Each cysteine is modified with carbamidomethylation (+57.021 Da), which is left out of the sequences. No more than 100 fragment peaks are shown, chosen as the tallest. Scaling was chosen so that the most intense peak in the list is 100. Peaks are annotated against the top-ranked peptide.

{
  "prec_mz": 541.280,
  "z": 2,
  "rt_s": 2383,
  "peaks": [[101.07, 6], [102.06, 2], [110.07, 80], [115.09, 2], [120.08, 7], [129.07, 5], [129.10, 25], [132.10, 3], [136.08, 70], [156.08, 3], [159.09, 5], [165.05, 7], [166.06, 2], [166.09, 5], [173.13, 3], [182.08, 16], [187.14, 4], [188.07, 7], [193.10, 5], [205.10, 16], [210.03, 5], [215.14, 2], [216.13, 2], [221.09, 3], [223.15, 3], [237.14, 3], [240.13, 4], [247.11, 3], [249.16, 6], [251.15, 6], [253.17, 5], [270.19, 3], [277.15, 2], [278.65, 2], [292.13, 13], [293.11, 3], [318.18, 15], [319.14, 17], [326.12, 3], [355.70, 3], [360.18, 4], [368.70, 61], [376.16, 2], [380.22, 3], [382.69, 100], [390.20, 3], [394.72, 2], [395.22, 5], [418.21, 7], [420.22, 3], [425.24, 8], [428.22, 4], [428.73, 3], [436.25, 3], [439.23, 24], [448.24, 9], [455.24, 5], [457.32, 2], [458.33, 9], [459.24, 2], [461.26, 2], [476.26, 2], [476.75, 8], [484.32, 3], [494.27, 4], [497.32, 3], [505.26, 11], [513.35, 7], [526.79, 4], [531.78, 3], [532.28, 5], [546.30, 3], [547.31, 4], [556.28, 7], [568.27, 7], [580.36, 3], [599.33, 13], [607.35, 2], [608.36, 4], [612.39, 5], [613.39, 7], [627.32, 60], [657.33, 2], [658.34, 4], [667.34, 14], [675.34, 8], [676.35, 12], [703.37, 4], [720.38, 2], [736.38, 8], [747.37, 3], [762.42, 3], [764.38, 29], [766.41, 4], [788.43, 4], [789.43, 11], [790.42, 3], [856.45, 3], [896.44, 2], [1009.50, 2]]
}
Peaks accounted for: 101.07: imm Q, 102.06: imm E, 110.07: imm H, 159.09: imm W, 205.10: y1, 278.65: b5++, 318.18: y2, 382.69: b7++, 428.22: b4, 439.23: b8++, 455.24: y3, 532.28: precursor-H2O++, 556.28: b5, 599.33: a6, 627.32: b6, 736.38: a7, 764.38: b7
Suggested sequence: RAAEQAHLW, probability 98%
Elemental formula: C48H72N16O13 | Explained intensity: 41% | Backbone bonds with an ion: 5 of 8 | Residues whose order the peaks leave open: R1-E4

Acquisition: The sample originates from Homo sapiens. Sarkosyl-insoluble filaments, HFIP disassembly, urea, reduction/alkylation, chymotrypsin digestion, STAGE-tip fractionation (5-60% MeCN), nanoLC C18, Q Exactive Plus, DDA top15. Recorded for this sample: material: prefrontal cortex, sarkosyl-insoluble filament extract; clinical group: FTLD-TDP type C; extract: sarkosyl-insoluble, chymotrypsin digest; fraction: 3. Digested with chymotrypsin. Which instrument and fragmentation? Q Exactive Plus and HCD.